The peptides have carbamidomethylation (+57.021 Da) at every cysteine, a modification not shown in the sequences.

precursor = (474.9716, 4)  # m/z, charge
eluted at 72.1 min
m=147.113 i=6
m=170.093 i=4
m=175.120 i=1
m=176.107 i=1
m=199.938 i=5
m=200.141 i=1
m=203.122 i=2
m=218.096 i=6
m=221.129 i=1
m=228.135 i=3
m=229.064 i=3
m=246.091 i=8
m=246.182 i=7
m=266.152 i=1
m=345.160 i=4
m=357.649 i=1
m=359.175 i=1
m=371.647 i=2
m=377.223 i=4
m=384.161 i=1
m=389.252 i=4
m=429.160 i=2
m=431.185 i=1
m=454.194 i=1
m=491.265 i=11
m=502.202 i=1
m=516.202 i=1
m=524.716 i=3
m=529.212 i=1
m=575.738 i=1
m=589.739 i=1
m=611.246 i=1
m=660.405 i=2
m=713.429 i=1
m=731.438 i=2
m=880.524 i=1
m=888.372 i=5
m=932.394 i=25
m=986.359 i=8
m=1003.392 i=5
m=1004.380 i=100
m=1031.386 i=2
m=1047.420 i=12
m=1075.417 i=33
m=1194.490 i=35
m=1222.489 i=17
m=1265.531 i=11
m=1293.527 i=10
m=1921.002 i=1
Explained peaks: y1 +K (147.113) | y2 +V (246.182) | y3 +M (377.223) | y4 +N (491.265) | b8 (1004.380) | b9 +A (1075.417) | b10 +F (1222.489) | b11 +A (1293.527) | b3-H2O (345.160) | a2 (221.129) | a9 (1047.420) | a10 (1194.490) | a11 (1265.531) | internal NL-CO (200.141) | internal NM-CO (218.096) | internal NL (228.135) | internal NM (246.091) | internal INM (359.175)
Peptide: FTNLNNFDAFAINMVK, carrying a calcium ion in place of two protons (+37.947 Da) at an undetermined site (0.90)

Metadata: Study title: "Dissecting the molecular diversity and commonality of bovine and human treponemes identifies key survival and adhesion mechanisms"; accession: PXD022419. Recorded for this sample: organism: Treponema phagedenis; material: cell pellet. Proteolysis was carried out with trypsin. Recorded on Q Exactive.